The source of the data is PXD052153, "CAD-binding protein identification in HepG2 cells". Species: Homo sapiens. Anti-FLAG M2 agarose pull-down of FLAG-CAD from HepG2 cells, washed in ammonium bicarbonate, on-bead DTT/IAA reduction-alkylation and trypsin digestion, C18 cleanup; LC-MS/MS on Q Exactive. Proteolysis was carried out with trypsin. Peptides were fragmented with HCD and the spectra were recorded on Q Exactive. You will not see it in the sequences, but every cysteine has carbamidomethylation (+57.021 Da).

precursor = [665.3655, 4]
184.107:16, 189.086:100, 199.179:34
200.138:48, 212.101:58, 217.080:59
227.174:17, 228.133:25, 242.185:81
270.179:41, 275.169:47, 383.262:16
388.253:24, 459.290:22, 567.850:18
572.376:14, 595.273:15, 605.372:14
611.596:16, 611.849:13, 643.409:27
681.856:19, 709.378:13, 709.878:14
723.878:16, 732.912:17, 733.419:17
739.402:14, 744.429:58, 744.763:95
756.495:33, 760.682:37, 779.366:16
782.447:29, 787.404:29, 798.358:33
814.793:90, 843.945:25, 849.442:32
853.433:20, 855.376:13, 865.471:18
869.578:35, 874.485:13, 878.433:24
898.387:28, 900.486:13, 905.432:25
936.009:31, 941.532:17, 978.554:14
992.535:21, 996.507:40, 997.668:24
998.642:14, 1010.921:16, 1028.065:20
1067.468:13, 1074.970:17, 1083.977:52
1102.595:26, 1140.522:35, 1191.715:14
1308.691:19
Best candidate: SEPNPRPVFGICLGHQLLALAIGAK, firm
Modified residues: only the fixed ones
Chemical formula: C120H196N34O32S
Explained intensity: 40%
Bonds covered: 13 of 24
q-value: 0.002
Peptide ends: one end was not made by the enzyme
Annotated peaks:
189.086: a2
200.138: y2-H2O
217.080: b2
275.169: y3
388.253: y4
459.290: y5
567.850: y11^2
572.376: y6
643.409: y7
732.912: y14^2
733.419: y14^2 isotope
744.429: y21^3
744.763: y21^3 isotope
756.495: y8
782.447: y22^3
814.793: y23^3
869.578: y9
1191.715: y12